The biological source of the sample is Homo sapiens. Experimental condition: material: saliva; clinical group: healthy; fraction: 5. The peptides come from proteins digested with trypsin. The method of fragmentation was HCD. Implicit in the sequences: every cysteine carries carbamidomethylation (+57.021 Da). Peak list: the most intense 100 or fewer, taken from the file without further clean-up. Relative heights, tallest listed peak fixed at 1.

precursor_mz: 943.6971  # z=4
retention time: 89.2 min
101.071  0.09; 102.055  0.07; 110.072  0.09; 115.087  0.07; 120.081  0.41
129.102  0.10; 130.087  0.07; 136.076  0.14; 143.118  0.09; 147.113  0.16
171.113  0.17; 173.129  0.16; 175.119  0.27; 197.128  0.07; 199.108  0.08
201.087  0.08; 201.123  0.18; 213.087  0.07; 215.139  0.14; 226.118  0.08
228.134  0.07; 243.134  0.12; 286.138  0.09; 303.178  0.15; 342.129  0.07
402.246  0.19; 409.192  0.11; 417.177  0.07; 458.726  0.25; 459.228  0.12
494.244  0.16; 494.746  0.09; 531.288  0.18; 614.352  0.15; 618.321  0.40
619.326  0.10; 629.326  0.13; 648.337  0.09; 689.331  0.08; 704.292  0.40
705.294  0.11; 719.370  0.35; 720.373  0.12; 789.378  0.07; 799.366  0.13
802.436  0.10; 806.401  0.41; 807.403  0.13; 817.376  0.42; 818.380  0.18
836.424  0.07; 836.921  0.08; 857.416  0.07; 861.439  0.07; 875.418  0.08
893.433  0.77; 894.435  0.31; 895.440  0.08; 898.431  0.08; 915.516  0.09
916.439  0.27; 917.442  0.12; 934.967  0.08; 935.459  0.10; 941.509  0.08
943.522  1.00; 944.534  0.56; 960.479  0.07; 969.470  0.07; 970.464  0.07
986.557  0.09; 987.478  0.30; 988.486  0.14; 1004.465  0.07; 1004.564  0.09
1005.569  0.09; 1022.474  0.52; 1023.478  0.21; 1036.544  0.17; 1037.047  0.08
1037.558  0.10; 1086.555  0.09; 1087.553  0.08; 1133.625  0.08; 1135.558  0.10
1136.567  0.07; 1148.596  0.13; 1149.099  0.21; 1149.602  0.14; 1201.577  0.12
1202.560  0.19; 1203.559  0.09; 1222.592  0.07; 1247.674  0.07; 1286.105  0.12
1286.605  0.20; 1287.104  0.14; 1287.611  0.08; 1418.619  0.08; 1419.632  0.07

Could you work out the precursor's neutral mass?
The value is 3770.759 Da, the product of (m/z − 1.00728) and 4.

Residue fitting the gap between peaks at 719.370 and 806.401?
Gap of 87.031 observed, consistent with residue mass 87.032 for serine (S).

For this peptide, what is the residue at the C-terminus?
R (arginine).

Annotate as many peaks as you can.
175.119 y1, 303.178 y2, 402.246 y3, 531.288 y4, 618.321 y5, 719.370 y6, 806.401 y7, 893.433 y8, 1022.474 y9, 1135.558 y10, 1222.592 y11, 1286.105 y23++, 199.108 b2, 417.177 b4, 704.292 b7, 817.376 b8, 916.439 b9, 987.478 b10, 1086.555 b11, 1201.577 b12, 789.378 y7-NH3, 875.418 y8-H2O, 1004.465 y9-H2O, 799.366 b8-H2O, 898.431 b9-H2O, 969.470 b10-H2O, 171.113 a2, 173.129 int. SL-CO, 201.087 int. AE, 201.123 int. SL, 213.087 int. DP, 215.139 int. EI-CO, 228.134 int. VQ, 243.134 int. EI, 286.138 int. AVD, 342.129 int. PDE, 101.071 immonium Q, 102.055 immonium E, 110.072 immonium H, 120.081 immonium F, 619.326 y5 isotope, 705.294 b7 isotope, 720.373 y6 isotope, 807.403 y7 isotope, 818.380 b8 isotope, 894.435 y8 isotope, 895.440 y8 2nd isotope, 917.442 b9 isotope, 970.464 b10-H2O isotope, 988.486 b10 isotope, 1023.478 y9 isotope, 1087.553 b11 isotope, 1136.567 y10 isotope, 1286.605 y23++ isotope, 1287.104 y23++ 2nd isotope, 1287.611 y23++ 3rd isotope

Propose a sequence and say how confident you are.
PTMSSAEIVAVDPDEPIHGPPFDFSLESSTSEVQR 99%